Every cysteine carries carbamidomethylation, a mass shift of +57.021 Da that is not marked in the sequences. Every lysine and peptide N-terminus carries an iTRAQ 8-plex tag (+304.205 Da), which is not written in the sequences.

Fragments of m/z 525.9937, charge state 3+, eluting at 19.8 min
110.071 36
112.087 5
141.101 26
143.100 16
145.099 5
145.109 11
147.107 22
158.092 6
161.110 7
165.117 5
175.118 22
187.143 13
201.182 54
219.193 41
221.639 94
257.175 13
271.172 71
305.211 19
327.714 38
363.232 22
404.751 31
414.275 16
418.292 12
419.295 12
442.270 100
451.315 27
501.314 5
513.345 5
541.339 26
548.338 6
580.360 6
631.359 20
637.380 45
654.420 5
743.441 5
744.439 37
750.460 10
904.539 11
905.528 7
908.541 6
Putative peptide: HVLATLGEK
Probability: 0.99
Modifications: only the fixed ones; Elemental formula: C57[13C]14H122N18[15N]2O19; Monoisotopic mass: 1574.9606 Da; Precursor error: -0.8 ppm; Intensity explained: 62%; Bonds covered: 8 of 8; Precursor neutral mass: 1574.959 Da
Fragment ions:
110.071 36 imm H
112.087 5 ?
141.101 26 ?
143.100 16 ?
145.099 5 ?
145.109 11 ?
147.107 22 ?
158.092 6 ?
161.110 7 ?
165.117 5 ?
175.118 22 ?
187.143 13 ?
201.182 54 ?
219.193 41 ?
221.639 94 b1++
257.175 13 ?
271.172 71 b2++
305.211 19 intact tag
327.714 38 b3++
363.232 22 b4++
404.751 31 b5-H2O++
414.275 16 a1
418.292 12 ?
419.295 12 ?
442.270 100 b1
451.315 27 y1
501.314 5 ?
513.345 5 a2
541.339 26 b2
548.338 6 ?
580.360 6 y2
631.359 20 ?
637.380 45 y3
654.420 5 b3
743.441 5 ?
744.439 37 ?
750.460 10 y4
904.539 11 y6-H2O
905.528 7 y6-NH3
908.541 6 ?

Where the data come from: Proteins were digested with trypsin. MS instrument: Q Exactive.